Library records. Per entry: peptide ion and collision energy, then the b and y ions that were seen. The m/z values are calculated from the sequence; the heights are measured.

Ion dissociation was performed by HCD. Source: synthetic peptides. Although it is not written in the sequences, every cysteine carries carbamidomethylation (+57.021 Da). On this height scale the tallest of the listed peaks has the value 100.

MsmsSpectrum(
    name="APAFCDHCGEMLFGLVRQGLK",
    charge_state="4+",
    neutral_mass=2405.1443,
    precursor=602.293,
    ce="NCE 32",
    msms=[(147.113,18,"y1"),(169.097,38,"b2"),(240.134,8,"b3"),(260.197,4,"y2"),(317.218,3,"y3"),(407.269,4,"y7^2+"),(435.780,6,"y8^2+"),(445.277,1,"y4"),(509.314,18,"y9^2+"),(565.856,10,"y10^2+"),(573.211,4,"b10^2+"),(582.304,8,"y15^3+"),(601.378,9,"y5"),(620.647,3,"y16^3+"),(631.376,10,"y11^2+"),(638.731,3,"b11^2+"),(673.990,24,"y17^3+"),(695.897,2,"y12^2+"),(700.446,16,"y6"),(723.013,60,"y18^3+"),(724.408,21,"y13^2+"),(746.692,100,"y19^3+"),(779.043,22,"y20^3+"),(799.319,2,"b7"),(804.423,21,"y14^2+"),(813.531,6,"y7"),(870.552,34,"y8"),(872.953,9,"y15^2+"),(930.466,8,"y16^2+"),(1010.482,10,"y17^2+"),(1017.620,22,"y9"),(1084.016,3,"y18^2+"),(1130.704,3,"y10")]
)

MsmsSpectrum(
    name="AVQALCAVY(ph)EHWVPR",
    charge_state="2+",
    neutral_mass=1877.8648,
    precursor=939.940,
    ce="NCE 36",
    msms=[(171.113,29,"b2"),(175.119,24,"y1"),(272.172,92,"y2"),(299.171,100,"b3"),(370.208,62,"b4"),(371.240,33,"y3"),(483.293,8,"b5"),(533.729,2,"y7^2+"),(557.319,34,"y4"),(583.263,2,"y8^2+"),(618.782,2,"y9^2+"),(643.323,2,"b6"),(694.378,46,"y5"),(698.797,3,"y10^2+"),(714.360,3,"b7"),(823.421,22,"y6"),(1066.451,44,"y7"),(1165.519,27,"y8"),(1236.556,45,"y9"),(1396.587,28,"y10"),(1509.671,12,"y11"),(1580.708,7,"y12")]
)

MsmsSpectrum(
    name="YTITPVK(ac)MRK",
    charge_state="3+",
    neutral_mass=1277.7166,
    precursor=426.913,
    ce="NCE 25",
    msms=[(265.118,16,"b2"),(352.218,1,"y5^2+"),(400.744,100,"y6^2+"),(434.254,4,"y3"),(451.268,68,"y7^2+"),(507.810,62,"y8^2+"),(558.334,53,"y9^2+"),(604.360,9,"y4"),(703.428,4,"y5"),(800.481,47,"y6"),(901.529,14,"y7")]
)

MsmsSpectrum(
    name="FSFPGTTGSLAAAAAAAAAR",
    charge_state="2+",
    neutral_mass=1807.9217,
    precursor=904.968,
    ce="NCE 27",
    msms=[(235.108,1,"b2"),(317.193,1,"y3"),(388.230,2,"y4"),(459.267,2,"y5"),(530.305,3,"y6"),(601.342,4,"y7"),(672.379,6,"y8"),(714.384,100,"y17^2+"),(738.346,2,"b7"),(743.416,10,"y9"),(787.918,24,"y18^2+"),(814.453,12,"y10"),(927.537,5,"y11"),(1014.569,4,"y12"),(1071.591,12,"y13"),(1172.638,9,"y14"),(1273.686,3,"y15"),(1330.707,4,"y16"),(1427.760,10,"y17")]
)

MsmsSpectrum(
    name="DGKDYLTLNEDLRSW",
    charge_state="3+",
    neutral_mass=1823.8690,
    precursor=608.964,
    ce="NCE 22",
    msms=[(205.097,85,"y1"),(292.129,30,"y2"),(301.151,3,"b3"),(346.666,5,"b6^2+"),(397.190,38,"b7^2+"),(403.196,7,"y6^2+"),(416.178,6,"b4"),(448.230,39,"y3"),(453.732,16,"b8^2+"),(460.217,57,"y7^2+"),(510.753,26,"b9^2+"),(516.759,34,"y8^2+"),(561.314,51,"y4"),(567.283,17,"y9^2+"),(575.275,32,"b10^2+"),(579.241,19,"b5"),(632.788,12,"b11^2+"),(676.341,85,"y5"),(689.330,1,"b12^2+"),(692.325,55,"b6"),(767.381,25,"b13^2+"),(793.373,99,"b7"),(805.384,63,"y6"),(810.897,18,"b14^2+"),(906.457,39,"b8"),(919.427,100,"y7"),(1020.500,7,"b9"),(1032.511,11,"y8"),(1133.559,3,"y9"),(1264.569,2,"b11")]
)

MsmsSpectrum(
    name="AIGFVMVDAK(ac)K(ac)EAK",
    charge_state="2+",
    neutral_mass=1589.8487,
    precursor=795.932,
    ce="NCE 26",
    msms=[(147.113,4,"y1"),(185.128,17,"b2"),(218.150,6,"y2"),(242.150,23,"b3"),(347.193,6,"y3"),(389.218,24,"b4"),(486.772,1,"y8^2+"),(488.287,16,"b5"),(517.298,14,"y4"),(552.292,4,"y9^2+"),(601.826,4,"y10^2+"),(619.327,10,"b6"),(675.360,2,"y11^2+"),(687.404,11,"y5"),(703.871,3,"y12^2+"),(718.396,5,"b7"),(758.441,18,"y6"),(760.413,1,"y13^2+"),(833.423,2,"b8"),(873.468,62,"y7"),(904.460,1,"b9"),(972.536,55,"y8"),(1074.565,1,"b10"),(1103.577,100,"y9"),(1202.645,54,"y10"),(1349.713,4,"y11"),(1406.735,21,"y12")]
)

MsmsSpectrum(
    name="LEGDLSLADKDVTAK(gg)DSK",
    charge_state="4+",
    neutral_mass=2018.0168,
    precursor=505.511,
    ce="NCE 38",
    msms=[(147.113,53,"y1"),(234.145,100,"y2"),(243.134,61,"b2"),(300.155,16,"b3"),(349.172,56,"y3"),(415.182,36,"b4"),(553.296,25,"y9^2+"),(579.288,11,"b11^2+"),(591.310,68,"y4"),(610.810,18,"y10^2+"),(615.298,14,"b6"),(646.328,42,"y11^2+"),(662.347,72,"y5"),(702.870,17,"y12^2+"),(746.386,24,"y13^2+"),(763.394,97,"y6"),(862.463,41,"y7"),(977.490,66,"y8"),(1105.585,13,"y9"),(1157.568,7,"b11"),(1220.612,14,"y10"),(1291.649,9,"y11")]
)

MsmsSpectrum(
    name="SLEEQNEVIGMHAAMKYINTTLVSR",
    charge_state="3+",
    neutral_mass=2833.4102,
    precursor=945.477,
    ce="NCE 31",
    msms=[(175.119,53,"y1"),(201.123,74,"b2"),(330.166,32,"b3"),(575.351,16,"y5"),(597.846,11,"y10^2+"),(676.399,21,"y6"),(698.884,16,"y12^2+"),(790.442,42,"y7"),(802.932,37,"y14^2+"),(868.453,32,"y15^2+"),(896.964,100,"y16^2+"),(903.526,42,"y8"),(953.505,68,"y17^2+"),(1003.040,63,"y18^2+"),(1066.589,74,"y9"),(1067.561,47,"y19^2+"),(1124.583,68,"y20^2+"),(1188.612,26,"y21^2+"),(1194.684,37,"y10"),(1253.133,21,"y22^2+"),(1317.654,37,"y23^2+"),(1325.725,32,"y11"),(1396.762,53,"y12"),(1467.799,32,"y13"),(1604.858,16,"y14"),(1792.920,21,"y16")]
)

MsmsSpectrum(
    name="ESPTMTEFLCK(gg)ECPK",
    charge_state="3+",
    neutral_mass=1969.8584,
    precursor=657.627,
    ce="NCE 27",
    msms=[(147.113,8,"y1"),(217.082,16,"b2"),(244.166,31,"y2"),(388.192,12,"y5^2+"),(404.196,22,"y3"),(468.207,47,"y6^2+"),(524.749,20,"y7^2+"),(533.239,29,"y4"),(598.284,31,"y8^2+"),(662.805,20,"y9^2+"),(713.329,78,"y10^2+"),(775.377,41,"y5"),(778.849,59,"y11^2+"),(829.373,45,"y12^2+"),(877.899,100,"y13^2+"),(935.407,86,"y6"),(1048.491,29,"y7"),(1195.560,27,"y8"),(1324.602,8,"y9"),(1425.650,6,"y10")]
)

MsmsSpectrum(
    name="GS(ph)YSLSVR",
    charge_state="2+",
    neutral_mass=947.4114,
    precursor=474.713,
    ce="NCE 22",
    msms=[(175.119,8,"y1"),(225.027,5,"b2"),(274.187,7,"y2"),(361.219,42,"y3"),(362.703,5,"y6^2+"),(561.336,100,"y5"),(724.399,13,"y6")]
)